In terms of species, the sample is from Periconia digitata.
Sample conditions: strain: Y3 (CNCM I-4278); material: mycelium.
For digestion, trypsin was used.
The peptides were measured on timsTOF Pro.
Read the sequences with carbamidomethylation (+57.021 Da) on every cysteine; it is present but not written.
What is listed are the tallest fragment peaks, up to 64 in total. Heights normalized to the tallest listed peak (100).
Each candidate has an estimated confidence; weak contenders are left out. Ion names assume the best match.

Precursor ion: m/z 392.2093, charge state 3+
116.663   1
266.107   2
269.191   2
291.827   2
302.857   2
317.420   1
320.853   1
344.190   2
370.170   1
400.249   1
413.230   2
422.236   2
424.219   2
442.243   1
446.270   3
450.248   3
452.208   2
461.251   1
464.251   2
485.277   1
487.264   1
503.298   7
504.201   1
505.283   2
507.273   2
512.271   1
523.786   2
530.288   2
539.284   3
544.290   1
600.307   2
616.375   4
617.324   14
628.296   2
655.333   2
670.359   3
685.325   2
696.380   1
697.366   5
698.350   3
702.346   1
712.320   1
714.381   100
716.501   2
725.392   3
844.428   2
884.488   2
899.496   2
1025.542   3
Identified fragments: 446.270 -> y4; 503.298 -> y5 +G; 617.324 -> y6 +N; 714.381 -> y7 +P; 899.496 -> y9 +GK; 450.248 -> y9++; 523.786 -> y10++ +F; 461.251 -> b5; 485.277 -> y5-H2O; 600.307 -> y6-NH3; 696.380 -> y7-H2O; 697.366 -> y7-NH3; 413.230 -> y8-NH3++; 370.170 -> int. PNGT
Top candidate: GAFGKPNGTVAR [0.90]
Modified residues: none
Theoretical neutral mass: 1173.6255 Da
Precursor error: -16.5 ppm
Matched intensity: 68%
Backbone bonds with an ion: 6 of 11
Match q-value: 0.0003
Protein: Ribosomal protein L10e/L16 domain-containing protein (PDIGIT_LOCUS8061, A0A9W4XRL9)
Residues the ladder does not order: G1-A2, G4-K5, T9-R12